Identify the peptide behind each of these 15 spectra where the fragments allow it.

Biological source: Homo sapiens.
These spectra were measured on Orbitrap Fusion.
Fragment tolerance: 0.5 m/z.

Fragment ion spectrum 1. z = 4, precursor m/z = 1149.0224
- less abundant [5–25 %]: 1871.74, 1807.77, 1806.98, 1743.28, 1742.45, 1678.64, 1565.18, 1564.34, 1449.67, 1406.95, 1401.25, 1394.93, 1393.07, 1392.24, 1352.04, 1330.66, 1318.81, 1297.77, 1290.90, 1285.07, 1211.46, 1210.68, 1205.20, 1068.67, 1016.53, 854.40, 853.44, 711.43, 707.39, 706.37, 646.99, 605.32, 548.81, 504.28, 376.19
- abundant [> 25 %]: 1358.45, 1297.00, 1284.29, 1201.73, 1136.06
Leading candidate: [+229.1629]-EREPEPEPVEANS[+79.9663]EESDSVFSENTEDLQEQFTTQK[+229.1629]
Estimated probability: 65%
Next best: [+229.1629]-EREPEPEPVEANSEES[+79.9663]DSVFSENTEDLQEQFTTQK[+229.1629] (confidence 20%); [+229.1629]-EREPEPEPVEANSEESDS[+79.9663]VFSENTEDLQEQFTTQK[+229.1629] (confidence 5%)
Positional isomers that this scan does not fully resolve.
Ion assignments, taking the likeliest candidate: y1 = 376.19, y2 = 504.28, y3 = 605.32, y4 = 706.37, y5 = 853.44, b7^2 = 548.81, b9^2 = 646.99, b10^2 = 711.43, b15^2 = 1016.53, b19^2 = 1210.68, b20^2 = 1284.29, b22^2 = 1392.24, b25^2 = 1564.34, b27^2 = 1678.64, b28^2 = 1742.45, b29^2 = 1806.98, b17-98^2 = 1068.67, b19-18^2 = 1201.73, y4 M+1 = 707.39, y5 M+1 = 854.40

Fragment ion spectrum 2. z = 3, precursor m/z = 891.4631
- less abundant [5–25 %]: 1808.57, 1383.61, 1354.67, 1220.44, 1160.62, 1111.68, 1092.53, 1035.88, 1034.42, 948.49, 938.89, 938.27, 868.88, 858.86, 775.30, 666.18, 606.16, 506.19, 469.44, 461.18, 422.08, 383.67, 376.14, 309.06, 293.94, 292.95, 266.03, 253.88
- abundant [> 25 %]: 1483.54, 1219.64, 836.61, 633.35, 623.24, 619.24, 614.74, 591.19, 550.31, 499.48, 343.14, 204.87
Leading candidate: unidentified

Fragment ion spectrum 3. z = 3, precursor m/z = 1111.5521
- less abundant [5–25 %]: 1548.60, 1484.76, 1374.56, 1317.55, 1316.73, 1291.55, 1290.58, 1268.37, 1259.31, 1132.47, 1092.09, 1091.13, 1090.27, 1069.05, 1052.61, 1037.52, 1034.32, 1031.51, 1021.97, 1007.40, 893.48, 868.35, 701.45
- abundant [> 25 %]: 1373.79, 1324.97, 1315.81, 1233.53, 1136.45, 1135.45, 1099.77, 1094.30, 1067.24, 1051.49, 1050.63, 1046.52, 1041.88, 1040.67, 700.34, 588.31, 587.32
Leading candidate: not identified

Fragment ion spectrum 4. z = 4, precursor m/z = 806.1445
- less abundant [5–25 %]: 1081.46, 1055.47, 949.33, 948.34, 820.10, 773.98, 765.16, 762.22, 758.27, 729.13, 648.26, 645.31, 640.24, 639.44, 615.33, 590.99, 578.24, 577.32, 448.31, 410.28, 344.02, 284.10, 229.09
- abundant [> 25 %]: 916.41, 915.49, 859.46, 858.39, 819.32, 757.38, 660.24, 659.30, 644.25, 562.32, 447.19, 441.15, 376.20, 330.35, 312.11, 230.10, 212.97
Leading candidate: [+229.1629]-LEGDLTGPS[+79.9663]VDVEVPDVELEC[+57.0215]PDAK[+229.1629]
Estimated probability: 98%
Next best: -
Ion assignments: y1 = 376.20, y2 = 447.19, y3 = 562.32, y4 = 659.30, y4^2 = 330.35, y5 = 819.32, y5^2 = 410.28, y6 = 948.34, b4 = 644.25, b5 = 757.38, b6 = 858.39, b13-98^2 = 762.22, b9-98 or b18^2 = 1081.46, y2 M+1 = 448.31, b4 M+1 = 645.31, y4 M+1 = 660.24, b5 M+1 = 758.27

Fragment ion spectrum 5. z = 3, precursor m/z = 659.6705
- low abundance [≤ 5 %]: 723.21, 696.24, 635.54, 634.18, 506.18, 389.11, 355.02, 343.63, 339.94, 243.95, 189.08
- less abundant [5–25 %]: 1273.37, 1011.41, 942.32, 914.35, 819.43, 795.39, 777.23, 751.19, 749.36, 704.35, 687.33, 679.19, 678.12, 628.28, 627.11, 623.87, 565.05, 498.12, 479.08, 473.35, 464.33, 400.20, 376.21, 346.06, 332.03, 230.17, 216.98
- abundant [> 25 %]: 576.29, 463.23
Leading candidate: [+229.1629]-TS[+79.9663]PTVFSEDQLSK[+229.1629]
Estimated probability: 95%
Next best: [+229.1629]-T[+79.9663]SPTVFSEDQLSK[+229.1629] (confidence 5%)
Positional isomers that this scan does not fully resolve.
Ion assignments, taking the likeliest candidate: y1 = 376.21, y2 = 463.23, y3 = 576.29, y4 = 704.35, y5 = 819.43, b2 = 498.12, b4 = 696.24, b5 = 795.39, b6 = 942.32, b9 = 1273.37, y4-17 = 687.33, b2-98 = 400.20, b4-18 = 678.12, b5-18 = 777.23, b7-18 = 1011.41, b7-18^2 = 506.18, y2 M+1 = 464.33, b4-18 M+1 = 679.19

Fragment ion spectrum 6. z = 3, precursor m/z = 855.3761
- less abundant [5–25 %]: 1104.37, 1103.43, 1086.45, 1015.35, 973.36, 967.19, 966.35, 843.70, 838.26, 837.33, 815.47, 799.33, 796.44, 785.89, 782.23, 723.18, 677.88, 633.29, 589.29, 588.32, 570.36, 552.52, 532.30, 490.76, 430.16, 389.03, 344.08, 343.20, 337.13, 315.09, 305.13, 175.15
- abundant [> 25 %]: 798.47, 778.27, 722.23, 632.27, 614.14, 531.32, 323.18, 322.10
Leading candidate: [+229.1629]-LSTTPS[+79.9663]PTS[+79.9663]SLHEDGVEDFR
Estimated probability: 35%
Next best: [+229.1629]-LSTTPS[+79.9663]PTSS[+79.9663]LHEDGVEDFR (confidence 30%); [+229.1629]-LSTTPS[+79.9663]PT[+79.9663]SSLHEDGVEDFR (confidence 15%); [+229.1629]-LSTTPSPTS[+79.9663]S[+79.9663]LHEDGVEDFR (confidence 5%)
Positional isomers that this scan does not fully resolve.
Ion assignments, taking the likeliest candidate: y1 = 175.15, y2 = 322.10, y6 = 722.23, y7 = 837.33, y8 = 966.35, y9 = 1103.43, y16^2 = 967.19, b1 = 343.20, b2 = 430.16, b3 = 531.32, b4 = 632.27, y2-17 = 305.13, y9-17 = 1086.45, y14-98^2 = 785.89, b6-98 = 798.47, b13-98^2 = 815.47, b17-98^2 = 1015.35, b3 M+1 = 532.30, b4 M+1 = 633.29, y6 M+1 = 723.18, b6-98 M+1 = 799.33, y7 M+1 = 838.26

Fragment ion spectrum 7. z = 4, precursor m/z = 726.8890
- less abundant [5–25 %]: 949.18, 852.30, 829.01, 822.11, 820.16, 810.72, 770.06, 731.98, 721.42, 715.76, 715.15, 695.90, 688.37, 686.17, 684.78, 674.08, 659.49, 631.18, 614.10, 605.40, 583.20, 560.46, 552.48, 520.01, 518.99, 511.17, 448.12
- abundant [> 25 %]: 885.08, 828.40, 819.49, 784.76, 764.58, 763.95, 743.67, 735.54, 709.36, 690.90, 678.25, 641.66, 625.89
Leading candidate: no reliable match

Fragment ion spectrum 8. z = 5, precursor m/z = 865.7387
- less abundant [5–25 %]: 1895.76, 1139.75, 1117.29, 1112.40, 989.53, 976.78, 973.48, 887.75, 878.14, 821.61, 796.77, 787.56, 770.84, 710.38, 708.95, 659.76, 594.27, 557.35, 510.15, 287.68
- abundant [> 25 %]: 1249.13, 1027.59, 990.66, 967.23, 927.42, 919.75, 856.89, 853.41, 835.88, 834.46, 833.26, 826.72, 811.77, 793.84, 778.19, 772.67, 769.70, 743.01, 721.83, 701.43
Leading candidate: unidentified

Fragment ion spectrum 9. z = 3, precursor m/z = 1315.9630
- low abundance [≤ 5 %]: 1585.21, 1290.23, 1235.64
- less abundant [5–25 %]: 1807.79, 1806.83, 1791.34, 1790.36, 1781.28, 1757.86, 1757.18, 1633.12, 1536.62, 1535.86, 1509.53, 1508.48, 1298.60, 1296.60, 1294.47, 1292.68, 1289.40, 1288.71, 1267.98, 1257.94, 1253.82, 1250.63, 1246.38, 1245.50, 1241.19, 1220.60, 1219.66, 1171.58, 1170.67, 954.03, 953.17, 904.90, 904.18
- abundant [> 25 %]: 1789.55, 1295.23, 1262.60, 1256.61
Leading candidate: no confident match

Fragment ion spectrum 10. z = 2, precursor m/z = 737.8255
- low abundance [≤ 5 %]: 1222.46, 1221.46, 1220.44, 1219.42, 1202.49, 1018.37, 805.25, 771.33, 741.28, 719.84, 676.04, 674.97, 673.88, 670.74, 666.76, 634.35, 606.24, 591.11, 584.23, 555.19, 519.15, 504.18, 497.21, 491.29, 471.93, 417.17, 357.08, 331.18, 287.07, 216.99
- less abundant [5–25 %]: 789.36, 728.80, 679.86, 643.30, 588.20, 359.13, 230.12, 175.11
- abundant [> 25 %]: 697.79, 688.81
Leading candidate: [+229.1629]-EC[+57.0215]S[+79.9663]PTSSLER
Estimated probability: 95%
Next best: -
Ion assignments: y1 = 175.11, y3 = 417.17, y4 = 504.18, y5 = 591.11, y7 = 789.36, b1 = 359.13, b2 = 519.15, y2-17 = 287.07, y7-18 = 771.33, y9-98 = 1018.37, b3-98 = 588.20, b9-98 = 1202.49, a1 = 331.18, a2 = 491.29, p-98^2 = 688.81, p-18^2 = 728.80

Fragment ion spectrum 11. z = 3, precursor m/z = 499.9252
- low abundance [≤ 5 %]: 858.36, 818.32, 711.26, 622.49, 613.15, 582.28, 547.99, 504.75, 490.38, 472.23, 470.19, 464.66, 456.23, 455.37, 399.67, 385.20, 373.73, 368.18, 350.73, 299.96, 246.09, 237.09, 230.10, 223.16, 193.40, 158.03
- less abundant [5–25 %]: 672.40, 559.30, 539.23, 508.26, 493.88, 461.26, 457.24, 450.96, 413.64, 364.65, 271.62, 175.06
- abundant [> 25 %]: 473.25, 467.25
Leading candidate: [+229.1629]-RS[+79.9663]SGELSSPLR
Estimated probability: 65%
Next best: [+229.1629]-RSS[+79.9663]GELSSPLR (confidence 35%)
Positional isomers that this scan does not fully resolve.
Ion assignments, taking the likeliest candidate: y1 = 175.06, y3 = 385.20, y4 = 472.23, y5 = 559.30, y6 = 672.40, y8 = 858.36, y9^2 = 473.25, b5^2 = 413.64, b6^2 = 470.19, y3-17 = 368.18, b5-98^2 = 364.65, b6-18^2 = 461.26, b10-98^2 = 613.15, b3-98^2 or y5-17^2 = 271.62, p-98^3 = 467.25

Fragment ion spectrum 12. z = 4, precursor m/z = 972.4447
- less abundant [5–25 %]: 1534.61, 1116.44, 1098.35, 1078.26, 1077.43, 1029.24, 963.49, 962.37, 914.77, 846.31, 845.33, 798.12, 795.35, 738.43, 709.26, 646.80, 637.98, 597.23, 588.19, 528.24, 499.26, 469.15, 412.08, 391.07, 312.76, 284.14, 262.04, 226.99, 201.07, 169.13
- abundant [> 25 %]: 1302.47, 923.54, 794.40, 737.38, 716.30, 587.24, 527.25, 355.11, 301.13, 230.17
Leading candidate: unknown

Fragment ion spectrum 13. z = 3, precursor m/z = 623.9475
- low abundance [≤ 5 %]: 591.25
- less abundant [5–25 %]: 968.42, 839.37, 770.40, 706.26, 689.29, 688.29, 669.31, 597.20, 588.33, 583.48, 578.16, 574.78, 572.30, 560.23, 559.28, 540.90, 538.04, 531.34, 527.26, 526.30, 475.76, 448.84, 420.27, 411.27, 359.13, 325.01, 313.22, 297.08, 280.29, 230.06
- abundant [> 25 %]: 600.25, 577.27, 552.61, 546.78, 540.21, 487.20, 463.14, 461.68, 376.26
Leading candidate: [+229.1629]-EQLS[+79.9663]TS[+79.9663]EENSK[+229.1629]
Estimated probability: 65%
Next best: [+229.1629]-EQLST[+79.9663]S[+79.9663]EENSK[+229.1629] (confidence 25%); [+229.1629]-EQLS[+79.9663]T[+79.9663]SEENSK[+229.1629] (confidence 10%)
Positional isomers that this scan does not fully resolve.
Ion assignments, taking the likeliest candidate: y1 = 376.26, y2 = 463.14, y3 = 577.27, y4 = 706.26, y7^2 = 552.61, b1 = 359.13, b2 = 487.20, b3 = 600.25, y3-18 = 559.28, y3-17 = 560.23, y4-18 = 688.29, y4-17 = 689.29, b4-98 = 669.31, b5-98 = 770.40, a3 = 572.30, y3 M+1 = 578.16

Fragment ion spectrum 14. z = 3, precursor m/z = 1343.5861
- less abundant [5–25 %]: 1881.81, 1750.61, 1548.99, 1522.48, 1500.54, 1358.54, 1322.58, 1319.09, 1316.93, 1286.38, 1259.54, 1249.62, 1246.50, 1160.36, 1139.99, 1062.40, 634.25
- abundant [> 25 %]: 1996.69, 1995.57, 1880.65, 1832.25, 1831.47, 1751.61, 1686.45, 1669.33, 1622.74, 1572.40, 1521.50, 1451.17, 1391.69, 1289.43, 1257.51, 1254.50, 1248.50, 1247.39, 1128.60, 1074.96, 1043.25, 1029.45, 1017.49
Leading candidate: no confident match

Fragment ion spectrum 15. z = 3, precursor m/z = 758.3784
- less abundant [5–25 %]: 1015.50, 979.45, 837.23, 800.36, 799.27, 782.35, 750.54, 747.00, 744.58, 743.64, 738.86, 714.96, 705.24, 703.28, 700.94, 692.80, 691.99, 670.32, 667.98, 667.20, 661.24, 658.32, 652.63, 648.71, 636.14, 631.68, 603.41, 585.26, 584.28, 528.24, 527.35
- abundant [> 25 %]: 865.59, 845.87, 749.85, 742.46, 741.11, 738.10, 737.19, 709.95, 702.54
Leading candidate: no reliable match